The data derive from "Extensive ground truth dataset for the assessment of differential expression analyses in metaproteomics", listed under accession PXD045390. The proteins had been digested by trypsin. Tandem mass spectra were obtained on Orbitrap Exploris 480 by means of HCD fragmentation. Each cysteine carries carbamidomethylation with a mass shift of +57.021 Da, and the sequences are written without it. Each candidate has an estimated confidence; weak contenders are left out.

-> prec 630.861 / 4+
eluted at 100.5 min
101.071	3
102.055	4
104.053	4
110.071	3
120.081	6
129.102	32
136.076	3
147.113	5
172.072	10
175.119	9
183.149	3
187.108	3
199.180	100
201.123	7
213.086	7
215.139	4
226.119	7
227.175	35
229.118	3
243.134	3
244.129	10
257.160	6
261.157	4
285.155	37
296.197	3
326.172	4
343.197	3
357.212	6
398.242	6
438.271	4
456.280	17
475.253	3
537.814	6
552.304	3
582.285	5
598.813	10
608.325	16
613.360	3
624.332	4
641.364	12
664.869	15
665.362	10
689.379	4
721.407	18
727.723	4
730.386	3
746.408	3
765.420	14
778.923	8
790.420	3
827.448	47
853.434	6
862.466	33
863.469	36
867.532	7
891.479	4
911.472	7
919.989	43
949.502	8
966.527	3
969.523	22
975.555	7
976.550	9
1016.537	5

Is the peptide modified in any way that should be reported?
No, none to report.

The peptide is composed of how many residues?
Residue count: 22.

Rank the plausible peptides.
LILDKVGQPDLLTIRDQALNER (confidence 99%)

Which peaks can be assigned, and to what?
175.119 [y1+] | 730.386 [y6+] | 608.325 [y10++] | 664.869 [y11++] | 721.407 [y12++] | 778.923 [y13++] | 827.448 [y14++] | 891.479 [y15++] | 919.989 [y16++] | 969.523 [y17++] | 689.379 [y18+++] | 727.723 [y19+++] | 765.420 [y20+++] | 227.175 [b2+] | 867.532 [b8+] | 911.472 [y16-NH3++] | 199.180 [a2+] | 201.123 [internal-LD-CO] | 213.086 [internal-PD] | 215.139 [internal-LT] | 226.119 [internal-QP] | 229.118 [internal-LD] | 244.129 [internal-DK] | 285.155 [internal-VGQ] | 326.172 [internal-PDL] | 343.197 [internal-DKV] | 357.212 [internal-LDK] | 456.280 [internal-LDKV] | 101.071 [imm(Q)] | 102.055 [imm(E)]

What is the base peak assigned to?
The ion at m/z 199.180 is a2+, corresponding to the first 2 residues (LI), charge 1+, minus CO.

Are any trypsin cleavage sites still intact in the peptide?
Count: 2. Location: after K5 and R15.

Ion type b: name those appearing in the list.
b2 and b8.